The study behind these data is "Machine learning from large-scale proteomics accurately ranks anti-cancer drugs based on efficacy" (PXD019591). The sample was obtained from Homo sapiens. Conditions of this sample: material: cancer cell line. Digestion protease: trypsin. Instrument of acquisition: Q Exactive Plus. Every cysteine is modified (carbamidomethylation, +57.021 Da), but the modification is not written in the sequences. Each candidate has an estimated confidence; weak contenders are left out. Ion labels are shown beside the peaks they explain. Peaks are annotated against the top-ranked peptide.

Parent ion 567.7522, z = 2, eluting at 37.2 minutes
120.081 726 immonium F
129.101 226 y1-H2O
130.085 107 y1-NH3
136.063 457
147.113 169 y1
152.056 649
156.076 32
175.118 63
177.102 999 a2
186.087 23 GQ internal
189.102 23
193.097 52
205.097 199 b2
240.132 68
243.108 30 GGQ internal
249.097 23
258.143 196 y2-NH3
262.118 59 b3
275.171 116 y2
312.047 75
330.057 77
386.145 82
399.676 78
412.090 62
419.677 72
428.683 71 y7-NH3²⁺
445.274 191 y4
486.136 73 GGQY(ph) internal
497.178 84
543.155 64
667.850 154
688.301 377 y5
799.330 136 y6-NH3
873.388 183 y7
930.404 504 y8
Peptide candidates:
1. GFGGQY(ph)GIQK	0.99
Modifications: phosphorylation on Y6 | Monoisotopic mass: 1133.4907 Da | Matched intensity: 67% | Cleavages seen: 6 of 9 | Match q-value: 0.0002 | Protein match: Hematopoietic lineage cell-specific protein (HCLS1, P14317) | Protein's organism: Homo sapiens | Neutral mass: 1133.490 Da | Residues the ladder does not order: G1-F2, G4-Q5, G7-I8